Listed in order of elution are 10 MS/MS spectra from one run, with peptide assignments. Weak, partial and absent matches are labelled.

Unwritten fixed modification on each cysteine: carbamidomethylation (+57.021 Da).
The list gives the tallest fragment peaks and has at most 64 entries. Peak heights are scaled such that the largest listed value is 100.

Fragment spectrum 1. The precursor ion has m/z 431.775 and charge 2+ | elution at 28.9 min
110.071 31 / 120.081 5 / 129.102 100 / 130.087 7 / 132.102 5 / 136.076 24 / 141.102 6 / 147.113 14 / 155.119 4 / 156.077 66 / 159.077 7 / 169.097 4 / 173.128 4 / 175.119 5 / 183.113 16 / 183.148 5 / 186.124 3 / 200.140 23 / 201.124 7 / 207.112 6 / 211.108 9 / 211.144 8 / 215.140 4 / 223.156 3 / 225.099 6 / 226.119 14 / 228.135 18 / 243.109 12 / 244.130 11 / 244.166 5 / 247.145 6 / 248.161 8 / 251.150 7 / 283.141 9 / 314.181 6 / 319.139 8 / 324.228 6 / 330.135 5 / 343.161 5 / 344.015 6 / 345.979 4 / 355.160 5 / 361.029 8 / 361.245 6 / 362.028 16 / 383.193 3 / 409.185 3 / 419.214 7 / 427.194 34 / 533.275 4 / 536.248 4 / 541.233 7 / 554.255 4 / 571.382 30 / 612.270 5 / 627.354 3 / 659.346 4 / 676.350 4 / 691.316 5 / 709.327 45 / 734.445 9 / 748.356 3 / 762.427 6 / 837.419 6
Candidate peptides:
1) KYPIITK: 75%
Peak assignments: y(1)-H2O (129.102), y(5) (571.382), imm. Y (136.076), y(1) (147.113), y(6) (734.445), y(2) (248.161), y(1)-NH3 (130.087), y(3) (361.245)

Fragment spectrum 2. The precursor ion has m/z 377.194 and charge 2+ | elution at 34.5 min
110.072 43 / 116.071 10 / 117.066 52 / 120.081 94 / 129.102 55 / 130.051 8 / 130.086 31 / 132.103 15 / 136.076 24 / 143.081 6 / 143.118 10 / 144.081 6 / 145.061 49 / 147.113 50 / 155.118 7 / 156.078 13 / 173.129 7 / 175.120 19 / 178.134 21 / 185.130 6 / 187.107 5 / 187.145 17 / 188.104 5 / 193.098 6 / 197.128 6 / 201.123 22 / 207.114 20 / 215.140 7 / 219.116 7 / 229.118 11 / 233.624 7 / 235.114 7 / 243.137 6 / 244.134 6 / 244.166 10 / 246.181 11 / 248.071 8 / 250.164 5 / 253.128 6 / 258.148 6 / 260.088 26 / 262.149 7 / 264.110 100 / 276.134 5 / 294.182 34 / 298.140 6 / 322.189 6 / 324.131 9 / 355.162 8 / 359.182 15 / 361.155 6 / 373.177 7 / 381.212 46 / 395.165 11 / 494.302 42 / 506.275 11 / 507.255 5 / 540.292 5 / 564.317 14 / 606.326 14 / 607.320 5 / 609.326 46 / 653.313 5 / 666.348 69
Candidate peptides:
1) SGDLSFK: 90%
Protein match: Glucosamine-6-phosphate isomerase (gnpda2, E7F0E2); Residues: 58-64; Taxon: Danio rerio; Residues the ladder does not order: none
Peak assignments: imm. F (120.081), y(6) (666.348), y(1)-H2O (129.102), a(2) (117.066), y(1) (147.113), b(2) (145.061), y(3) (381.212), y(5) (609.326), y(4) (494.302), y(2) (294.182), y(1)-NH3 (130.086), b(3) (260.088), int LS (201.123), int DL (229.118), b(4)-H2O (355.162), b(4) (373.177), int LS-CO (173.129)

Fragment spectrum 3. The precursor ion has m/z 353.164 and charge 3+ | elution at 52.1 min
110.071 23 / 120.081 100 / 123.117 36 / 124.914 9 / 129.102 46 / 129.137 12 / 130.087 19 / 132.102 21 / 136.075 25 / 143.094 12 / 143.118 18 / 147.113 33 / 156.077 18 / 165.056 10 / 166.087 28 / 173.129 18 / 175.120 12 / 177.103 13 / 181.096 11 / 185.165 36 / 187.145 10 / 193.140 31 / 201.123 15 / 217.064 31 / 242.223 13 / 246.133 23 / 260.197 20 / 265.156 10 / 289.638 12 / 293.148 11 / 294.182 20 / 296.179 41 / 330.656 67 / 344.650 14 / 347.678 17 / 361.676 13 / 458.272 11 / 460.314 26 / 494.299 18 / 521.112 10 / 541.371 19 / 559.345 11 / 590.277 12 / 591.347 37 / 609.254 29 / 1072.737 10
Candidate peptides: unidentified

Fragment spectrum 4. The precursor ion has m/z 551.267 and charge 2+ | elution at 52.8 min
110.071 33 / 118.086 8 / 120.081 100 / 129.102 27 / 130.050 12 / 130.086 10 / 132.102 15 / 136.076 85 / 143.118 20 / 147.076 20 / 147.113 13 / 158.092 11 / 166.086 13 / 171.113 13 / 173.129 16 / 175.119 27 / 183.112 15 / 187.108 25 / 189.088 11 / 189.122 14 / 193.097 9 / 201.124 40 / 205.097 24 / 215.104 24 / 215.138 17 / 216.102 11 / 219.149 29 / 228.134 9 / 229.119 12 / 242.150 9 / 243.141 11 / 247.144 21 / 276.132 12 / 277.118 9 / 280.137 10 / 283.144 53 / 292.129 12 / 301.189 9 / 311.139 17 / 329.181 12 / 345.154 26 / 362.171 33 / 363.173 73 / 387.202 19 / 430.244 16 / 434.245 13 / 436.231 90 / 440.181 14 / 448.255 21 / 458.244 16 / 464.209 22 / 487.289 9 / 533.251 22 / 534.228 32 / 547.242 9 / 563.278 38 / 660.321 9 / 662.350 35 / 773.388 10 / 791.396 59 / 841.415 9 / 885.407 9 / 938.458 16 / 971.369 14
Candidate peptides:
1) YFEVVSSDR: 90%
Protein match: Alpha-1-syntrophin (snta1, A0AC58JWS6); Residues: 218-226; Taxon: Danio rerio; Residues the ladder does not order: S6-D8
Peak assignments: imm. F (120.081), imm. Y (136.076), y(7) (791.396), a(2) (283.144), y(5) (563.278), y(6) (662.350), y(1) (175.119), y(4) (464.209), b(2) (311.139), y(8) (938.458), b(3) (440.181), y(1)-NH3 (158.092)

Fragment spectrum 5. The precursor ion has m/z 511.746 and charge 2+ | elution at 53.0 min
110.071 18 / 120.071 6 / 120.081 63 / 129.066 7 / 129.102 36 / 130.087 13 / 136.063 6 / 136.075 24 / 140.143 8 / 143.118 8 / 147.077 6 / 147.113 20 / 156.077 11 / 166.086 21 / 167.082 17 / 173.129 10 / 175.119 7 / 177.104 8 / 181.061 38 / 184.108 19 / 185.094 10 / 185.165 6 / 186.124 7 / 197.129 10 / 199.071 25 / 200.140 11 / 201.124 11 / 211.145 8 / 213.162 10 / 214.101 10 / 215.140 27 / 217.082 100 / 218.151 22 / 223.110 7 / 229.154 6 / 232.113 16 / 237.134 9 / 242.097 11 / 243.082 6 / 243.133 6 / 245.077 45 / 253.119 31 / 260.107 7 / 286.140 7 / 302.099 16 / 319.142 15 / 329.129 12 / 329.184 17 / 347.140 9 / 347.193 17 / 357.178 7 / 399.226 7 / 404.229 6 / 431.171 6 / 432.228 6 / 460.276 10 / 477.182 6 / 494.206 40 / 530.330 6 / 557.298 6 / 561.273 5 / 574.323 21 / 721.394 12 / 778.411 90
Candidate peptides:
1) DEGFNIEAK: 99%
Protein match: Glycogen debranching enzyme isoform X2 (agla, A0AC58H2E3); Residues: 1233-1241; Taxon: Danio rerio; Residues the ladder does not order: D1-E2
Peak assignments: a(2) (217.082), y(7) (778.411), imm. F (120.081), b(2) (245.077), y(1)-H2O (129.102), int IE-CO (215.140), y(2) (218.151), y(5) (574.323), y(1) (147.113), y(3)-H2O (329.184), y(3) (347.193), b(3) (302.099), int GFN (319.142), y(1)-NH3 (130.087), y(6) (721.394), y(2)-NH3 (201.124), y(2)-H2O (200.140), y(4) (460.276), int NIE (357.178), y(5)-NH3 (557.298), int GFNI (432.228), int IE (243.133)

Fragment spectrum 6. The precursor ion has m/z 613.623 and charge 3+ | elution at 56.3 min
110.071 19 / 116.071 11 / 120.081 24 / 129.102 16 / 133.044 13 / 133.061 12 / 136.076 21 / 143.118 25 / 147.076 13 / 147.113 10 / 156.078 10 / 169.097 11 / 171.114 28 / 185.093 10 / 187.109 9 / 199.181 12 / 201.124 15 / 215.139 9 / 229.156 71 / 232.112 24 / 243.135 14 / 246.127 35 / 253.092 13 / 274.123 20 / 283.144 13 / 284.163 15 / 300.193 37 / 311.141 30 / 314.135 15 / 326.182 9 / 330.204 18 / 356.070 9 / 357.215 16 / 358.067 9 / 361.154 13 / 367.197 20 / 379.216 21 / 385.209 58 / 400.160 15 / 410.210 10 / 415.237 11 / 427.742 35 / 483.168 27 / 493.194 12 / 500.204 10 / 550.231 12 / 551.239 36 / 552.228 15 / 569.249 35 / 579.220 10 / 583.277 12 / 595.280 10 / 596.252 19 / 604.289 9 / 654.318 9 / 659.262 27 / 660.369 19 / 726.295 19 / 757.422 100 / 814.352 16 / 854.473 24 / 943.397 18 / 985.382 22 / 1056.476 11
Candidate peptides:
1) CVFHDPNDPPGSEVIR: 75%
Peak assignments: y(7) (757.422), y(8)(2+) (427.742), b(5) (659.262), y(8) (854.473), a(2) (232.112), imm. F (120.081), b(8) (985.382), y(7)(2+) (379.216), imm. H (110.071), y(6) (660.369), int FHD (400.160), a(1) (133.044), b(8)(2+) (493.194)

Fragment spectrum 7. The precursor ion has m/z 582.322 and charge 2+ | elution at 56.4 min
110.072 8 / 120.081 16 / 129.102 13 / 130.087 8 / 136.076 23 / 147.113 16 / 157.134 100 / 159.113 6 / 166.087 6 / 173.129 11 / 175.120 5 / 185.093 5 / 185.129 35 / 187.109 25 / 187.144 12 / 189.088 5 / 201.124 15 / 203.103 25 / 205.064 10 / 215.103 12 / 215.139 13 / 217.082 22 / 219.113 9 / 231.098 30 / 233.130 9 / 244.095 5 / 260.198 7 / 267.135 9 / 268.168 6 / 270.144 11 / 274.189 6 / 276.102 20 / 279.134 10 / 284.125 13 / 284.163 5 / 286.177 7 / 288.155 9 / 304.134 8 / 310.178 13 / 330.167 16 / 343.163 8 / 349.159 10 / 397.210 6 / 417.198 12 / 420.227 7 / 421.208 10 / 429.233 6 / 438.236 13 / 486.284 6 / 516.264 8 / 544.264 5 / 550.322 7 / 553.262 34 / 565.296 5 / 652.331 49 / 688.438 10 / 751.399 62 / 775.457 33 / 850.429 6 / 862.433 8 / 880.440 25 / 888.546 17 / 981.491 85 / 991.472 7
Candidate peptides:
1) AGM(ox)ISTVEVLK: 70%
Peak assignments: y(7) (775.457), b(3) (276.102), y(8) (888.546), y(1) (147.113), y(1)-H2O (129.102), y(1)-NH3 (130.087), precursor-CH4SO(2+) (550.322), y(2) (260.198)
Further peaks fit a co-eluting peptide: AITEVVDQYK, charge 2, m/z 583.31; its peaks: b(2) (185.129), b(3) (286.177), y(2) (310.178), y(3) (438.236), y(4) (553.262), y(5) (652.331), y(6) (751.399), y(7) (880.440), y(8) (981.491)

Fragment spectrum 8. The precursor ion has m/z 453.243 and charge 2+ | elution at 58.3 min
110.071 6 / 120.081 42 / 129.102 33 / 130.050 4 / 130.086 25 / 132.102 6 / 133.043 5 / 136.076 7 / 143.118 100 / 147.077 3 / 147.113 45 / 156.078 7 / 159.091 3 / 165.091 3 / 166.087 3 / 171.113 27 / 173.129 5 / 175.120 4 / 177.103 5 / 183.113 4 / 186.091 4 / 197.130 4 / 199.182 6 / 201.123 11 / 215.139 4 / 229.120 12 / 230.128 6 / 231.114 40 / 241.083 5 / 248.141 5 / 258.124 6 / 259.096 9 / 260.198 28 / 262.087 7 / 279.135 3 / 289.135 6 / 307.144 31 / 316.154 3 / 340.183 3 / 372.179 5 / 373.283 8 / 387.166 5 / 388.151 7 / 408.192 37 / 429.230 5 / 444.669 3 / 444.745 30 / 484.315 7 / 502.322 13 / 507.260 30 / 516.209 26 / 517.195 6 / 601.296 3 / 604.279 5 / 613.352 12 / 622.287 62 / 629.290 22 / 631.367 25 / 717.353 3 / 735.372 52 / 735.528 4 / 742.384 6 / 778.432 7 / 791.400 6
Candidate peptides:
1) GLLDVTCK: 95%
Protein match: S-phase kinase-associated protein 1 (skp1, Q6PBY8); Residues: 114-121; Taxon: Danio rerio; Residues the ladder does not order: G1-L2
Peak assignments: a(2) (143.118), y(5) (622.287), y(6) (735.372), y(1) (147.113), y(3) (408.192), y(1)-H2O (129.102), y(2) (307.144), y(4) (507.260), b(2) (171.113), y(1)-NH3 (130.086), int LD (229.120), int VT (201.123), int TC (262.087), y(2)-H2O (289.135), imm. C(cam) (133.043), y(5)-H2O (604.279), int VT-CO (173.129), int VT-H2O (183.113), int DVT (316.154)

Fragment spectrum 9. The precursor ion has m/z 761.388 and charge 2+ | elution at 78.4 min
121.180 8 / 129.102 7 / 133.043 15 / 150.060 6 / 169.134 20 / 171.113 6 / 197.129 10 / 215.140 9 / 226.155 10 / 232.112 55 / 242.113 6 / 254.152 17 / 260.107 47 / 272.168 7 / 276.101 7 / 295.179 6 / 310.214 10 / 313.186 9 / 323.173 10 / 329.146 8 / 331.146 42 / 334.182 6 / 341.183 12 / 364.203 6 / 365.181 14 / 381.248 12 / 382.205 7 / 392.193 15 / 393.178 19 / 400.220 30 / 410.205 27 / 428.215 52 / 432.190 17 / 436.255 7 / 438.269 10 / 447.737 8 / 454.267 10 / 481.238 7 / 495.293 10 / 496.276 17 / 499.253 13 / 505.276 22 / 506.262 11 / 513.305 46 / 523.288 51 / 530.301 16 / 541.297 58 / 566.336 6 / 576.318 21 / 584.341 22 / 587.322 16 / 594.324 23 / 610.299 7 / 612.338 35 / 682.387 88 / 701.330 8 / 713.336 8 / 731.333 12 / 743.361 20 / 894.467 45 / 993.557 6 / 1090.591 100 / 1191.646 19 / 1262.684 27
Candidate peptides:
1) CVATPVPDPEALPR: 55%
Peak assignments: y(10) (1090.591), y(6) (682.387), a(2) (232.112), b(2) (260.107), y(8) (894.467), b(3) (331.146), y(12) (1262.684), y(11) (1191.646), b(4) (432.190), y(11)-H2O(2+) (587.322), a(1) (133.043), int PVPDP (506.262), y(8)(2+) (447.737), b(6)-H2O (610.299), y(2) (272.168)

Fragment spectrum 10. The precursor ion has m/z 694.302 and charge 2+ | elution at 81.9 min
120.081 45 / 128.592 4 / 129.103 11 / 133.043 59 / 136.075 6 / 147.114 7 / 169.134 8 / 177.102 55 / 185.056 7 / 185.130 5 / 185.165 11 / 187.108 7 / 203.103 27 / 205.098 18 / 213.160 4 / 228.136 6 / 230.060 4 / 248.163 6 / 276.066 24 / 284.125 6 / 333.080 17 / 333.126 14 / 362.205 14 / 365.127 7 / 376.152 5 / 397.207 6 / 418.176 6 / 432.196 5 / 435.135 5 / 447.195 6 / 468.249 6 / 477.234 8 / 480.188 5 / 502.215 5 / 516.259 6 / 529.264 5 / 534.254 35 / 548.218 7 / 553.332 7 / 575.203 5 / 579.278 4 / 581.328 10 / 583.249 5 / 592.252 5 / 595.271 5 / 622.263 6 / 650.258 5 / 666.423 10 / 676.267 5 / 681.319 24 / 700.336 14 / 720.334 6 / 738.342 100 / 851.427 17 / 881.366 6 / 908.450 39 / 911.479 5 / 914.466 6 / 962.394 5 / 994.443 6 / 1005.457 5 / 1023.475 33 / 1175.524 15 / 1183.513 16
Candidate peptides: not identified

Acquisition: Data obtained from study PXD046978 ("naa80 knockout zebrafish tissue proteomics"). Taxonomy: Danio rerio. Digestion: trypsin. Acquisition details: instrument Orbitrap Exploris 480, fragmentation HCD.